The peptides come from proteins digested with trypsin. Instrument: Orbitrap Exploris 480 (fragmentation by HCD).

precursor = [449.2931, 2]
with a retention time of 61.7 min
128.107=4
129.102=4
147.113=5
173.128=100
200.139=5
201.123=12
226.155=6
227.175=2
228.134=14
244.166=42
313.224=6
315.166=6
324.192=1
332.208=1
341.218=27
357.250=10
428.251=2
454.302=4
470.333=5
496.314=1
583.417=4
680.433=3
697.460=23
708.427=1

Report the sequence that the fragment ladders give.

Precursor m/z 449.2931 at 2+ works out to 896.572 Da neutral mass.

y-ion ladder, read starting at the C-terminus, from H2O plus a proton (19.018):
y1 147.113: +128.095 = K
y2 244.166: +97.053 = P
y3 357.250: +113.084 = L/I
y4 470.333: +113.083 = L/I
y5 583.417: +113.084 = L/I
y6 697.460: +114.043 = N
Between the last y ion and the whole peptide (MH+): 200.12 = perhaps L/I + S, or T + V (order unknown)

The b ions, taken from the N-terminus, build up from a proton (1.007):
b2 201.123: +200.116 = perhaps L/I + S, or T + V (order unknown)
b3 315.166: +114.043 = N
b4 428.251: +113.085 = L/I

Together the steps give <gap 200.116>NLLLPK, with each open stretch written as its mass. I and L are not distinguished.

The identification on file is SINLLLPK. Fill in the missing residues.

- SI: calculated 200.116, observed 200.116
Total: 896.570 Da calculated, 896.572 Da from the precursor.

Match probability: 0.99
Peak identities: 129.102 y1-18; 147.113 y1; 173.128 a2; 200.139 internal-IN-28; 201.123 b2; 226.155 y2-18; 227.175 internal-LL; 228.134 internal-IN; 244.166 y2; 315.166 b3; 341.218 internal-INL; 357.250 y3; 428.251 b4; 454.302 internal-INLL; 470.333 y4; 583.417 y5; 680.433 y6-17; 697.460 y6